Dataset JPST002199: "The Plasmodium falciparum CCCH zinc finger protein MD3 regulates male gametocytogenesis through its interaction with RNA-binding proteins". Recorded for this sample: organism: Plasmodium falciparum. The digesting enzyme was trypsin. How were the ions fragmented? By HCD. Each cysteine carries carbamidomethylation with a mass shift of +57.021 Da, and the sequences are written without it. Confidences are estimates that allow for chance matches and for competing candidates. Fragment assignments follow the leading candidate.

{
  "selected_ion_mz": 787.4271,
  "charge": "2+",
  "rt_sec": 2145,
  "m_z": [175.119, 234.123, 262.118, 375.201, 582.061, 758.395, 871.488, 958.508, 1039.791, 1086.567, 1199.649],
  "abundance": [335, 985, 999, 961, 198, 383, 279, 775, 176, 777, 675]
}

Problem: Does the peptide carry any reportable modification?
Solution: No reportable modification.

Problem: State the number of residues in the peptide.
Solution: Its length is 13 residues.

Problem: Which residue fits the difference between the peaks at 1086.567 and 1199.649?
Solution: Taking the difference yields 113.082, in agreement with leucine or isoleucine (L/I), residue mass 113.084.

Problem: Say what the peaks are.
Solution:
y1 +R: 175.119
y6: 758.395
y8 +SL: 958.508
y9 +Q: 1086.567
y10 +L: 1199.649
b2 +NF: 262.118
b3 +I: 375.201
a2: 234.123

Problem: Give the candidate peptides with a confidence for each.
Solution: NFILQSLNNQNIR
Confidence: 99%
Lower-ranked matches: n/a